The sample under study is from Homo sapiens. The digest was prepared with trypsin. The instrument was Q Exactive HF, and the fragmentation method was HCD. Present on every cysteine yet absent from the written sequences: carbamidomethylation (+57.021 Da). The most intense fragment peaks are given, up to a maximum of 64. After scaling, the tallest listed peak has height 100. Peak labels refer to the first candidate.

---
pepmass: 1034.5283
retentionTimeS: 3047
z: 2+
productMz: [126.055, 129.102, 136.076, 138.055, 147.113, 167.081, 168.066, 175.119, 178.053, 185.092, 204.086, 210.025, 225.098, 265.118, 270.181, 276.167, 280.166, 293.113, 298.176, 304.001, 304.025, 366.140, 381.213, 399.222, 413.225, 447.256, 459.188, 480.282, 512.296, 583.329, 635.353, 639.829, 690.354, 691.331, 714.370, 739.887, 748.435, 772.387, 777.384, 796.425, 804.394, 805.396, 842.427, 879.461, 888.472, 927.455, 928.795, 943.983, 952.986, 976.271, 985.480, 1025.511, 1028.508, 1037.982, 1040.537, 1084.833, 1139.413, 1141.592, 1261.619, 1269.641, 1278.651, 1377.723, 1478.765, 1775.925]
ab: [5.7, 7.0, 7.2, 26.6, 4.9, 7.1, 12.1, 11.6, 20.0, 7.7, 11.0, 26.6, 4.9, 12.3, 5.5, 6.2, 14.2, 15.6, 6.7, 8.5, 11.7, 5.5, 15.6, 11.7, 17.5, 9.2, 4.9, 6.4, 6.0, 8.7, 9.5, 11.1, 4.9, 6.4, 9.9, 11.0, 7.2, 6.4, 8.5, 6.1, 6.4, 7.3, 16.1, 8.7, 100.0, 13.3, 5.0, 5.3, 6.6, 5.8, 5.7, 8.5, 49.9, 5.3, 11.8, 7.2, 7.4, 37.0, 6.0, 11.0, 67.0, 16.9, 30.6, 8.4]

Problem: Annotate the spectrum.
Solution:
175.119 y1
276.167 y2
413.225 y3
512.296 y4
583.329 y5
714.370 y6
842.427 y7
1028.508 y8
1141.592 y9
1278.651 y10
639.829 y10++
1377.723 y11
1478.765 y12
739.887 y12++
796.425 y13++
1775.925 y15
888.472 y15++
952.986 y16++
293.113 b2
691.331 b6
927.455 b8
1040.537 b9
1261.619 y10-NH3
879.461 y15-H2O++
943.983 y16-H2O++
459.188 b4-H2O
772.387 b7-H2O
265.118 a2
1025.511 precursor-H2O++
167.081 internal PS-H2O
185.092 internal PS
280.166 internal PSI-H2O
298.176 internal PSI
399.222 internal PSIT
635.353 internal PSITVH
136.076 imm Y

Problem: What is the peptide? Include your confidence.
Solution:
  YEPSITVHLWQMAVHTR (prob. 0.99)